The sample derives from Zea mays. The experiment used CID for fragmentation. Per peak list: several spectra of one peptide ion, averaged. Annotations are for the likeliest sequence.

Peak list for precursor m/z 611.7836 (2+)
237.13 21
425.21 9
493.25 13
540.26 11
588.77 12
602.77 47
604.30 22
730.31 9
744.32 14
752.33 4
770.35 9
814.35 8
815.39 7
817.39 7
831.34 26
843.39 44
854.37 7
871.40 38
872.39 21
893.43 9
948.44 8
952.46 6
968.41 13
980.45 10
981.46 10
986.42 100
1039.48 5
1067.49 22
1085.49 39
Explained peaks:
237.13	b2
493.25	y4
602.77	p-H2O^2
730.31	b7
770.35	y7
815.39	a8
843.39	b8
871.40	y8
952.46	a9
968.41	y9-H2O
980.45	b9
981.46	b9 isotope
986.42	y9
1039.48	a10
1067.49	b10
1085.49	y10
Candidate: HVDTGGYLHSH (confident, 99%)
PTMs: none | Formula: C53H75N17O17 | Backbone bonds with an ion: 8 of 10 | Residues the ladder does not order: G5-Y7